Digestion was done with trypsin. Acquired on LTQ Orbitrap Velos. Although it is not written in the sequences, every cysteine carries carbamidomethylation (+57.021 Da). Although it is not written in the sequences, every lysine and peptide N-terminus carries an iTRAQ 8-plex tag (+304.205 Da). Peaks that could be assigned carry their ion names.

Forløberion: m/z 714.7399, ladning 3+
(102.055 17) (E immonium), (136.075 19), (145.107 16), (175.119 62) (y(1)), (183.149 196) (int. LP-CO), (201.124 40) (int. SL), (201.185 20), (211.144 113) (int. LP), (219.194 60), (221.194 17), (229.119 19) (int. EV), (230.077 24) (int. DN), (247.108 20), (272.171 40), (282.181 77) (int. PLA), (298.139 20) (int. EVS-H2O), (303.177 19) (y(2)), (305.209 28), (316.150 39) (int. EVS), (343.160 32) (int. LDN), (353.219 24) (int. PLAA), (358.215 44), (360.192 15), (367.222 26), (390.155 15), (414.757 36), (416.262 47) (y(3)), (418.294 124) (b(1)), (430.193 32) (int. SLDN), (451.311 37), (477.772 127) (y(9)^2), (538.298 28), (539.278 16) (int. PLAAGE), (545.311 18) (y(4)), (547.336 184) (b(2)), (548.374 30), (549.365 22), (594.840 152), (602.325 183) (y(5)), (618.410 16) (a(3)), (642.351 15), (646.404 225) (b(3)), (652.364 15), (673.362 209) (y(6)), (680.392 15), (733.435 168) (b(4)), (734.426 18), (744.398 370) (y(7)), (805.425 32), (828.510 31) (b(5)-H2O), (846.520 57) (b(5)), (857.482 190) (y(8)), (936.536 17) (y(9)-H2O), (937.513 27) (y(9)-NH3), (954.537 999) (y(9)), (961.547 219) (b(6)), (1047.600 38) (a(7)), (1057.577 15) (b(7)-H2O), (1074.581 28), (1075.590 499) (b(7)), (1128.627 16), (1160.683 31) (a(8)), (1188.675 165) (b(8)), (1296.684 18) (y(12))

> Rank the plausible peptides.
LEVSLDNLPLAAGEIQR
ID confidence: 99%
Next best: -

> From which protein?
t-SNARE coiled-coil homology domain-containing protein (PTTT1_LOCUS31219, A0A8J9T8U2), residues 42 to 58.

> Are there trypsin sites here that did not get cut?
Missed cleavages: none.